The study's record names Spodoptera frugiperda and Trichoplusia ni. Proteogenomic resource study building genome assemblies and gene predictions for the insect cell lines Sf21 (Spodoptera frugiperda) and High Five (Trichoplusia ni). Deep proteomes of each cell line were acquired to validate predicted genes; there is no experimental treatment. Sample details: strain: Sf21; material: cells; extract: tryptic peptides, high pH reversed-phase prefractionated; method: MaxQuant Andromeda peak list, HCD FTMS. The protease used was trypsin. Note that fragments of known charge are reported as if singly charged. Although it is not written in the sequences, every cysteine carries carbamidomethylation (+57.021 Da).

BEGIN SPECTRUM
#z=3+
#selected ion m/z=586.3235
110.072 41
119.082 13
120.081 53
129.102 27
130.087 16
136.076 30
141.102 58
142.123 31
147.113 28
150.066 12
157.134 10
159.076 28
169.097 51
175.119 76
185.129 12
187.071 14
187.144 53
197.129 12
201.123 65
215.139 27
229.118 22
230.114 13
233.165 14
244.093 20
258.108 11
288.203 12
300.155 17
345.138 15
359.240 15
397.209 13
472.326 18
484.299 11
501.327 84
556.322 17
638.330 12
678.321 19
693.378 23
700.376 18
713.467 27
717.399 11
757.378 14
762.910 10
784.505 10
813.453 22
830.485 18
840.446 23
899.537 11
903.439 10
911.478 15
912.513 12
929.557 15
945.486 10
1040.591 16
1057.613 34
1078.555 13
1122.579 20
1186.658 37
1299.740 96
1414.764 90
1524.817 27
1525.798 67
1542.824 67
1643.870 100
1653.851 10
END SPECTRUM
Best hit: ITQDLEQVITDGLRR 0.99
PTMs: none
Chemical formula: C74H129N23O26
Share of listed intensity explained: 58%
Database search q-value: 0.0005
Marked peaks:
y1 175.12
y4 501.33
y6 717.40
y7 830.49
y8 929.56
y9 1057.61
y10 1186.66
y11 1299.74
y12 1414.76
y13 1542.82
y14 1643.87
b2 215.14
y4-NH3 484.30
y6-NH3 700.38
y7-NH3 813.45
y9-NH3 1040.59
y13-H2O 1524.82
y13-NH3 1525.80
y13-H2O++ 762.91
b2-H2O 197.13
a2 187.14
int DL-CO 201.12
int DL 229.12
int TQ 230.11
int QD 244.09
int EQ 258.11
int TQD 345.14